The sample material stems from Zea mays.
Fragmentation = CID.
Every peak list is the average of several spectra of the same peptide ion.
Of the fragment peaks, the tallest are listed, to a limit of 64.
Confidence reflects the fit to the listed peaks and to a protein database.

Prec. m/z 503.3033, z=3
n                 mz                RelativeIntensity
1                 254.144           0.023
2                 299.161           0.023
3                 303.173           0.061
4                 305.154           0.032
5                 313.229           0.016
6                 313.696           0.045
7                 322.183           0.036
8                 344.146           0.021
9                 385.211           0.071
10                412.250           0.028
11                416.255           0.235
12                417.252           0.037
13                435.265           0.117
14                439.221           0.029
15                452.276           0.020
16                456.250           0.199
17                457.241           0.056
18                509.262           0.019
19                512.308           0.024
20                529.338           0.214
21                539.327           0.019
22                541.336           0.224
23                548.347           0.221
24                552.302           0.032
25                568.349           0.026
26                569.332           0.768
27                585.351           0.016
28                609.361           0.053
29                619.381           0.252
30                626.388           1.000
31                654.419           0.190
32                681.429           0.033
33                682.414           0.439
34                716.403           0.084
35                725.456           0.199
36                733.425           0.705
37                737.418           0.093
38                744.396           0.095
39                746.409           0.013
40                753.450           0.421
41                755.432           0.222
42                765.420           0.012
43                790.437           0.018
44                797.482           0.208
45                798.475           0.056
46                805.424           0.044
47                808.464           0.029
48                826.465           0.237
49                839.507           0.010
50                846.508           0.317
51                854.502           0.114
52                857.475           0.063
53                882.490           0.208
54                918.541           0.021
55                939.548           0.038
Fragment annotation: 303.173 = y2, 416.255 = y3, 529.338 = y4, 626.388 = y5, 313.696 = y5^2, 755.432 = y6, 826.465 = y7, 939.548 = y8, 385.211 = b3, 456.250 = b4, 569.332 = b5, 682.414 = b6, 753.450 = b7, 882.490 = b8, 512.308 = y4-17, 609.361 = y5-17, 737.418 = y6-18, 439.221 = b4-17, 552.302 = b5-17, 541.336 = a5, 654.419 = a6, 725.456 = a7, 854.502 = a8, 452.276 = internal PLLQ, 417.252 = y3 iso1
Possible identities: {"RLDALLAEPLLQR": "99%"}
Modified residues: none; Formula: C67H118N20O19; Calculated monoisotopic mass: 1506.8882 Da; Explained intensity: 66%; Residues whose order the peaks leave open: R1-D3, Q12-R13